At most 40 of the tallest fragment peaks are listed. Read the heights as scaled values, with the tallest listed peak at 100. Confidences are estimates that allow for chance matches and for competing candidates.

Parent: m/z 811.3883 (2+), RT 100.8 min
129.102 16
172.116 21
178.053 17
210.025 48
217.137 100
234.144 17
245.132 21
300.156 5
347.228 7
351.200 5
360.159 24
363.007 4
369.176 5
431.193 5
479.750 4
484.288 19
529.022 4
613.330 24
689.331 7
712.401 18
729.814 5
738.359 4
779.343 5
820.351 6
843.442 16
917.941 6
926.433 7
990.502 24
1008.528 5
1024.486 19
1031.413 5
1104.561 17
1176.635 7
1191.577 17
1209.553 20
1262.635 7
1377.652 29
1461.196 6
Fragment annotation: 129.102 (y1-H2O); 217.137 (a2); 234.144 (y2); 245.132 (b2); 300.156 (internal-IDA); 347.228 (y3); 360.159 (b3); 431.193 (b4); 484.288 (y4); 613.330 (y5); 689.331 (y12 2+); 712.401 (y6); 729.814 (b13-NH3 2+); 779.343 (b7); 843.442 (y7); 990.502 (y8); 1104.561 (y9); 1191.577 (y10); 1262.635 (y11); 1377.652 (y12)
Best match: MIDASNFMVEHLSK [99%]
PTMs: none | Elemental formula: C70H112N18O22S2 | Calculated monoisotopic mass: 1620.7640 Da | Error: -1.2 ppm | Bonds covered: 11 of 13 | Taxon: Caenorhabditis elegans | Neutral mass: 1620.762 Da | Order not fixed by the main ion series: M1-I2, S13-K14

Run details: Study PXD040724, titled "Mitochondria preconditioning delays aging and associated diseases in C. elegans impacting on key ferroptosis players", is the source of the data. In terms of species, the sample is from Caenorhabditis elegans. Experimental condition: material: whole worms; extract: tryptic digest of worm lysate. The protein sample was treated with trypsin for digestion. Instrument = Q Exactive.